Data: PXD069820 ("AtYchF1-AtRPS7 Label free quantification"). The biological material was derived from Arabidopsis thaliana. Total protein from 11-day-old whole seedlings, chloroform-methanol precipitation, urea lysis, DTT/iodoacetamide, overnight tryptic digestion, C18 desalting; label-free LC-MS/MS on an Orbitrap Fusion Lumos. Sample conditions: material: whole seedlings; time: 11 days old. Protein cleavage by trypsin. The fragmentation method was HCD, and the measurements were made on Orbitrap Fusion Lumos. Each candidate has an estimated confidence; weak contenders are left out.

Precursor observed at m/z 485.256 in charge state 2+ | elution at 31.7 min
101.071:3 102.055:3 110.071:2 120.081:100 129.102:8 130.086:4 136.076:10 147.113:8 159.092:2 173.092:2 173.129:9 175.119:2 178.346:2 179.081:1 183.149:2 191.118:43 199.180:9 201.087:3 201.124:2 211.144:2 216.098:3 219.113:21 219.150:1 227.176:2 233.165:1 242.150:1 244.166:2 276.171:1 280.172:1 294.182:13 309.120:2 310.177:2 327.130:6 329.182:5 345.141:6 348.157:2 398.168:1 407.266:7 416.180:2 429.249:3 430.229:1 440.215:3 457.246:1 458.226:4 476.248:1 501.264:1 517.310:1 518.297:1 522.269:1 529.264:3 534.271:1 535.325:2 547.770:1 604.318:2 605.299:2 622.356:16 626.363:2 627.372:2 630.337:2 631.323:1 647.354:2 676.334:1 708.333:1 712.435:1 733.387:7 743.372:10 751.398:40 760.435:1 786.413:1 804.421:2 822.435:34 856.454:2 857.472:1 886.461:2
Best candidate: FAESQLFK [very strong]
Bond coverage: 7 of 7
Neutral mass: 968.497 Da
Stretches of unproven order: none
Matched peaks:
| m/z | ion |
|---|---|
| 120.081 | imm(F) |
| 191.118 | a2 |
| 751.398 | y6 |
| 822.435 | y7 |
| 219.113 | b2 |
| 622.356 | y5 |
| 294.182 | y2 |
| 147.113 | y1 |
| 129.102 | y1-H2O |
| 733.387 | y6-H2O |
| 407.266 | y3 |
| 345.141 | int ESQ |
| 327.130 | int ESQ-H2O |
| 329.182 | int SQL |
| 458.226 | int ESQL |
| 130.086 | y1-NH3 |
| 201.087 | int AE |
| 101.071 | imm(Q) |
| 216.098 | int SQ |
| 102.055 | imm(E) |
| 804.421 | y7-H2O |
| 535.325 | y4 |
| 416.180 | int AESQ |
| 348.157 | b3 |
| 173.092 | int AE-CO |
| 476.248 | p-H2O²⁺ |
| 276.171 | y2-H2O |
| 676.334 | b6 |
| 518.297 | y4-NH3 |
| 242.150 | int QL |